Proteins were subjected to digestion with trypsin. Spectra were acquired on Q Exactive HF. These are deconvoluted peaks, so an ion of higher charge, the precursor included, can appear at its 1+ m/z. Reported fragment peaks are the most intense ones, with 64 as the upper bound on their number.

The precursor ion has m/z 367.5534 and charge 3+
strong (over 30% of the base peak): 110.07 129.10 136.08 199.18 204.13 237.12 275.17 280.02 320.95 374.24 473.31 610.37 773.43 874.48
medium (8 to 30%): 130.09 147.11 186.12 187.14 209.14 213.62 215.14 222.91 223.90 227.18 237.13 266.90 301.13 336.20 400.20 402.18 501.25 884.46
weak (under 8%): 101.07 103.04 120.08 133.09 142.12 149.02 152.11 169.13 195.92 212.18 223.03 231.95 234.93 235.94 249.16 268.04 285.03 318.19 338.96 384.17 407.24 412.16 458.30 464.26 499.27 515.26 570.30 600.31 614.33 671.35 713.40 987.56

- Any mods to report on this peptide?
  None.

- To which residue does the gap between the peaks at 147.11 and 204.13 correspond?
  Gap 57.02: glycine (G), residue mass 57.02.

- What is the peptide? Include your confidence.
  ILTYHVVAGK
Chance of being right: 99%

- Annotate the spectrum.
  {"610.37": "y6", "199.18": "a2", "110.07": "H immonium", "773.43": "y7", "129.10": "y1-H2O", "473.31": "y5", "374.24": "y4", "136.08": "Y immonium", "275.17": "y3", "204.13": "y2", "874.48": "y8", "147.11": "y1", "402.18": "int TYH", "130.09": "y1-NH3", "187.14": "int LT-CO", "237.13": "int HV", "301.13": "int YH", "501.25": "int TYHV", "209.14": "int HV-CO", "400.20": "int YHV", "215.14": "int LT", "336.20": "int HVV", "186.12": "y2-H2O", "227.18": "b2", "407.24": "int HVVA", "987.56": "y9", "384.17": "int TYH-H2O", "515.26": "int LTYH", "499.27": "int YHVV"}

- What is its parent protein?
  Uncharacterized protein sll1735 (sll1735, P73392), residues 67 to 76.